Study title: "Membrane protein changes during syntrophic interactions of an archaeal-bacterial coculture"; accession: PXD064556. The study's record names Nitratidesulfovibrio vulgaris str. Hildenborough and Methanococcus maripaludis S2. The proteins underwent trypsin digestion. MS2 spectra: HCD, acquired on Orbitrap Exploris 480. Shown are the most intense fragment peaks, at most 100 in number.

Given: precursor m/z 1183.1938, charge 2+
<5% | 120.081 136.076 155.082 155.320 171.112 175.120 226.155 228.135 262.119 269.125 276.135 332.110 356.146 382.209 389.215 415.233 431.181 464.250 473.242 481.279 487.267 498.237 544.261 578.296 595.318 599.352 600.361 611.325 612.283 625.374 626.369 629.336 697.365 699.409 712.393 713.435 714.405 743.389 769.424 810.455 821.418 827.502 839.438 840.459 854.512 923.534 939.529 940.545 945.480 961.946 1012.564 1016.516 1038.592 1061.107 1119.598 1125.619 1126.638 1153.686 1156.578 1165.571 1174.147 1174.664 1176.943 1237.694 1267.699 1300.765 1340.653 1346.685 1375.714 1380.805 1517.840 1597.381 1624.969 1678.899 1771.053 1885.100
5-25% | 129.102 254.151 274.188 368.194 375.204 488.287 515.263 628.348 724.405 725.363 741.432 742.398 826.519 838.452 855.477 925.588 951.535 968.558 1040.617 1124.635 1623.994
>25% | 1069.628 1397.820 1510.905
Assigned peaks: y(1) = 175.120, y(2) = 274.188, y(3) = 389.215, y(4) = 488.287, y(7) = 826.519, y(8) = 925.588, y(9) = 1040.617, y(10) = 1153.686, y(11) = 1300.765, y(12) = 1397.820, y(12)++ = 699.409, y(13) = 1510.905, y(14) = 1623.994, y(15) = 1771.053, y(16) = 1885.100, y(19)++ = 1069.628, y(20)++ = 1126.638, b(2) = 228.135, b(4) = 382.209, b(5) = 481.279, b(6) = 595.318, b(7) = 742.398, b(8) = 855.477, b(9) = 968.558, y(5)-NH3 = 599.352, y(12)-NH3 = 1380.805, y(19)-NH3++ = 1061.107, b(5)-NH3 = 464.250, b(6)-NH3 = 578.296, b(7)-NH3 = 725.363, b(8)-NH3 = 838.452, b(9)-NH3 = 951.535, prec-NH3++ = 1174.664, PG internal = 155.082, PGV internal = 254.151, NF internal = 262.119, NPG internal = 269.125, NPGV internal = 368.194, NFI internal = 375.204, PFID internal = 473.242, PGVNF internal = 515.263, PGVNFI internal = 628.348, immonium F = 120.081
Candidate sequences:
1. LNPGVNFIIPFIDVPIKVDVR (99%)
Formula: C113H181N27O28 | Theoretical neutral mass: 2364.3569 Da | Mass error: +6.8 ppm | Matched intensity: 70% | Bonds covered: 17 of 20 | Protein match: Band 7 protein:Stomatin (MMP1036, Q6LYF5) | Measured neutral mass: 2364.373 Da | Order not fixed by the main ion series: P3-G4, P15-K17